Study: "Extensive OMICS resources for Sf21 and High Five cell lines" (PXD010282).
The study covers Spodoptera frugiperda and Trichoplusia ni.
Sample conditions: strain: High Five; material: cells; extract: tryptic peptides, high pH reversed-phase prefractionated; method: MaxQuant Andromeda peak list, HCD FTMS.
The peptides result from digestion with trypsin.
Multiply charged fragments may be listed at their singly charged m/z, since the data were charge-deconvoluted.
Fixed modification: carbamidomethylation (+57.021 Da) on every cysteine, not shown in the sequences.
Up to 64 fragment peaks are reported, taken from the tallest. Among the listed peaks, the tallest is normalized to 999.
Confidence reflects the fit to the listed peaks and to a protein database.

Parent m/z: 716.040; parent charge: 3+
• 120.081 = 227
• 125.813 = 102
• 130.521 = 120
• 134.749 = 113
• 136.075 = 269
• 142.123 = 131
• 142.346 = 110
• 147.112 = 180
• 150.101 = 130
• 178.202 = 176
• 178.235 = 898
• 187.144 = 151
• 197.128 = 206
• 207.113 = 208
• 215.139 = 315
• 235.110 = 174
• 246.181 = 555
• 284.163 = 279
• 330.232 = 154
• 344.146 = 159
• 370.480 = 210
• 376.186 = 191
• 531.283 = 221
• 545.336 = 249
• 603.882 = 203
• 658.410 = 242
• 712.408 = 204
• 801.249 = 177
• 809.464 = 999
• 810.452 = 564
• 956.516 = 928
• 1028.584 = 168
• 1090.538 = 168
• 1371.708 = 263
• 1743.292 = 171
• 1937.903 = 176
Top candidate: LTSFLDVEDAVFPHLTDVK
Estimated probability: 0.90
Modifications: none; Molecular formula: C99H152N22O31; Intensity explained: 49%; Protein match: Leucine-rich repeat-containing protein 47-like (LOC113495731, A0A7E5VQ37); Precursor neutral mass: 2145.098 Da; Stretches of unproven order: L1-T2, S3-V11, H14-D17
Peak assignments:
120.08  imm(F)
147.11  y1
187.14  a2
197.13  b2-H2O
207.11  int. SF-CO
215.14  b2
235.11  int. SF
246.18  y2
284.16  b3-H2O
344.15  int. DVE
376.19  int. FLD
712.41  y6
809.46  y7
956.52  y8